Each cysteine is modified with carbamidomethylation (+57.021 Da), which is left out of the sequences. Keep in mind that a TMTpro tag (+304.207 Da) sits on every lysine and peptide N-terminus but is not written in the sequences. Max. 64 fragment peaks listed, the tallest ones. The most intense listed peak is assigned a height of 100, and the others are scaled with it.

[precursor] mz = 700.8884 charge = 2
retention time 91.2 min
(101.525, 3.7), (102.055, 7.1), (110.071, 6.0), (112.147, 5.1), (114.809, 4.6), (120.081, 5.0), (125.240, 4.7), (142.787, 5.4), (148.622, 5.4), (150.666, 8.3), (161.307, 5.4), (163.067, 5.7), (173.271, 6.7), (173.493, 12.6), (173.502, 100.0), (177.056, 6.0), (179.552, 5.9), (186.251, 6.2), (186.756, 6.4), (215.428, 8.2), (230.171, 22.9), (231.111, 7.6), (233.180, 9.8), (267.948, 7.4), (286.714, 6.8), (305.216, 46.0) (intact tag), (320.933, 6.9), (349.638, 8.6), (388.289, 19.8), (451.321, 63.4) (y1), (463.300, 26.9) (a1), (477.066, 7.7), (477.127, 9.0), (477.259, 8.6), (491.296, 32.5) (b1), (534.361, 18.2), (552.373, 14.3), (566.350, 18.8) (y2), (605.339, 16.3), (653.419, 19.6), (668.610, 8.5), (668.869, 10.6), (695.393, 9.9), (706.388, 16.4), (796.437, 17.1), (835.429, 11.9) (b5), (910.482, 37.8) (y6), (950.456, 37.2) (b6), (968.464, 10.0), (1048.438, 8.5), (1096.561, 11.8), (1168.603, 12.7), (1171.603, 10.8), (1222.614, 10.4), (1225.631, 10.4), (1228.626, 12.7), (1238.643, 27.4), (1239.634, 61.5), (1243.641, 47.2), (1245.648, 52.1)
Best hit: WADSADK, possible
Measured neutral mass: 1399.762 Da

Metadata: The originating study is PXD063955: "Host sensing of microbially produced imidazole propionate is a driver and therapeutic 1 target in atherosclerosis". The sample is from Mus musculus. Proteins were subjected to digestion with trypsin. MS/MS on Orbitrap Fusion, fragmentation by HCD.